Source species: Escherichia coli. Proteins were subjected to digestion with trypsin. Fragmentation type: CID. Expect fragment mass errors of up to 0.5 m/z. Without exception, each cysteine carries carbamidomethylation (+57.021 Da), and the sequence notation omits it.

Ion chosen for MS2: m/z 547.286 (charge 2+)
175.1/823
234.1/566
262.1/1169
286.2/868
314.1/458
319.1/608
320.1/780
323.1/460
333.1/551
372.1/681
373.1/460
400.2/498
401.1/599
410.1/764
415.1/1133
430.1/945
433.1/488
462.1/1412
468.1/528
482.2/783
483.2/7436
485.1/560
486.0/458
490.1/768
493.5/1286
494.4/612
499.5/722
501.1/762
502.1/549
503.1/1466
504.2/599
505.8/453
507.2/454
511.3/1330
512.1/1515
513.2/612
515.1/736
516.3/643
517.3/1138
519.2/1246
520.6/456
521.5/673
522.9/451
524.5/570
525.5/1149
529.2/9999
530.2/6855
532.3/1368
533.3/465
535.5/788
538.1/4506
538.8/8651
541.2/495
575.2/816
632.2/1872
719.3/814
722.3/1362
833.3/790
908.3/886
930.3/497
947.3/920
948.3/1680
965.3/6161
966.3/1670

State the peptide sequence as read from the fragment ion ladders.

Precursor at m/z 547.286 and 2+, hence neutral mass 1092.557 Da.

For the y series, read from the C-terminus and start from water plus a proton (19.018):
y ion 462.1: +443.1 = an open gap
y ion 575.2: +113.1 = L/I
y ion 722.3: +147.1 = F
y ion 908.3: +186.0 = perhaps W, or A + D, or E + G, or S + V (order unknown)
y ion 965.3: +57.0 = G
MH+ exceeds the last y ion by 128.3, corresponding to K/Q

Take a proton (1.007) as the start and read the b series from the N-terminus:
b ion 372.1: +371.1 = an open gap
b ion 519.2: +147.1 = F
b ion 632.2: +113.0 = L/I
b ion 719.3: +87.1 = S
b ion 947.3: +228.0 = perhaps D + L/I, or E + V, or M + P, or N + N (order unknown)
Interval from the last b ion to the full peptide (MH+ less H2O): 128.3 = K/Q

Combined: (K/Q)G[186.0 Da]FLS[228.0 Da](K/Q). These steps give only the mass of each gap. Read L as L or I.

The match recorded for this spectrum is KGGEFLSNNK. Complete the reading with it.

186.0: GE, 186.064 by calculation
228.0: NN, 228.086 by calculation
Calculated mass 1092.556 Da; observed 1092.557 Da.

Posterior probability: 99%
Peak labels:
  483.2 y9++
  965.3 y9
  538.1 precursor-H2O++
  632.2 b6
  948.3 y9-NH3
  966.3 y9 iso1
  462.1 y4
  722.3 y6
  519.2 b5
  947.3 b9
  908.3 y8
  575.2 y5
  719.3 b7
  501.1 b5-H2O
  372.1 b4
  930.3 b9-NH3